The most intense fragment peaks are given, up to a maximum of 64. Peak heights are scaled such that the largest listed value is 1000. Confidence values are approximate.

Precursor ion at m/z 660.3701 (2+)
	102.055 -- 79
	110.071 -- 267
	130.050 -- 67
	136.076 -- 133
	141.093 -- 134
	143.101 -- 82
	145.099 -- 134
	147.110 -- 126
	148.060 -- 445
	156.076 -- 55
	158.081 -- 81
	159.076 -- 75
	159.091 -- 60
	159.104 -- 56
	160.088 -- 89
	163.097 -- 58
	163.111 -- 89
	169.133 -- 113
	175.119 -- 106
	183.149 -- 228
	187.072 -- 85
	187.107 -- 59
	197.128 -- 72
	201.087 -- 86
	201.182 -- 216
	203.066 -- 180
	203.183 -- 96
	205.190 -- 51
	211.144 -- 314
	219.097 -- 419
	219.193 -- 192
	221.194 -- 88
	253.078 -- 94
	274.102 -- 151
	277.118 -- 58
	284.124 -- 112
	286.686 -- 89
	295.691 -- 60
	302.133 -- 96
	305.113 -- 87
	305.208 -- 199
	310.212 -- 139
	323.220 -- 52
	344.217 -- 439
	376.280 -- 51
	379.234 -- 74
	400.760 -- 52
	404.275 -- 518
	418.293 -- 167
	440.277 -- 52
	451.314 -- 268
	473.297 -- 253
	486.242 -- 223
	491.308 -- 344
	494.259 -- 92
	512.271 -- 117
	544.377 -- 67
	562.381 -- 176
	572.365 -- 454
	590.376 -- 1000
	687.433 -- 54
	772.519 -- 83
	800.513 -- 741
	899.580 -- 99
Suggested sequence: (+304.21)-VSVPIVSDAE
Conf.: 99%
Close rivals: none close
Modifications: an iTRAQ 8-plex tag on the N-terminus; Share of listed intensity explained: 63%; Backbone bonds with an ion: 8 of 9; Termini: one end was not made by the enzyme; Order not fixed by the main ion series: S7-D8
Ions assigned: 590.376 [b3], 800.513 [b5], 404.275 [b1], 572.365 [b3-H2O], 148.060 [y1], 219.097 [y2], 491.308 [b2], 211.144 [int PI], 473.297 [b2-H2O], 183.149 [int PI-CO], 305.208 [intact tag], 203.066 [int SD], 562.381 [a3], 274.102 [int SDA], 310.212 [int VPI], 512.271 [int PIVSD], 169.133 [int VP-CO], 284.124 [int VSD-H2O], 899.580 [b6], 302.133 [int VSD], 201.087 [y2-H2O], 187.072 [int DA], 772.519 [a5], 102.055 [immonium E], 159.076 [int DA-CO], 197.128 [int VP], 130.050 [y1-H2O], 187.107 [int SV], 687.433 [b4], 376.280 [a1]

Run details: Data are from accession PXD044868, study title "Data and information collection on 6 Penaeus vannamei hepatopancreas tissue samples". Sample organism: Penaeus vannamei. Conditions of this sample: material: hepatopancreas; treatment: white spot syndrome virus infection; time: 12 h post infection. Enzyme used for proteolysis: trypsin. Tandem mass spectra were obtained on Q Exactive HF.